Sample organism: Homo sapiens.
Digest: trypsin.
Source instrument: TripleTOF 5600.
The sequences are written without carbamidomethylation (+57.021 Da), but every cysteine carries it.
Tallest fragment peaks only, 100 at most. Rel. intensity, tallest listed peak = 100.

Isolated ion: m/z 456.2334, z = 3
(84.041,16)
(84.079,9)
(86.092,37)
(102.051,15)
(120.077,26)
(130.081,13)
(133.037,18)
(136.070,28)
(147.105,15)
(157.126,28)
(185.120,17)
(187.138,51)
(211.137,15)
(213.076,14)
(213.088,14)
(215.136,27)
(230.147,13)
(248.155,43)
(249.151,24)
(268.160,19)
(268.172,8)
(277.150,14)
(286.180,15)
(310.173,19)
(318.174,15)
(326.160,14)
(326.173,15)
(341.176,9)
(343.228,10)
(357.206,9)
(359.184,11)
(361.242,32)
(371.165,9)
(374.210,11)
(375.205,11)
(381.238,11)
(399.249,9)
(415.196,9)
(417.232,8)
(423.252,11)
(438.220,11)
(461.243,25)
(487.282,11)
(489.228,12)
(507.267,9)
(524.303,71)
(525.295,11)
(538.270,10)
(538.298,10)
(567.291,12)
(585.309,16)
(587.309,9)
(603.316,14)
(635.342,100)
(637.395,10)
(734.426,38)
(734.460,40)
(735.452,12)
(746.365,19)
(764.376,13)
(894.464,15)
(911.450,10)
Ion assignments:
310.173  y2+ +YK
423.252  y3+ +L
538.298  y4+ +D
635.342  y5+ +P
318.174  y5++
764.376  y6+ +E
911.450  y7+ +F
215.136  b2+ +IT
603.316  b6+
746.365  y6-H2O+
341.176  b4-H2O+
585.309  b6-H2O+
326.173  int PDL
84.079  imm(K-NH3)
First choice: ITSGPFEPDLYK [99%]
PTMs: none
Chemical formula: C64H95N13O20
Calculated monoisotopic mass: 1365.6816 Da
Error: -2.4 ppm
From protein: Proliferation-associated protein 2G4 (PA2G4, Q9UQ80)
Location: 333-344
Species: Homo sapiens
Measured neutral mass: 1365.678 Da
Order not fixed by the main ion series: I1-T2, S3-P5, Y11-K12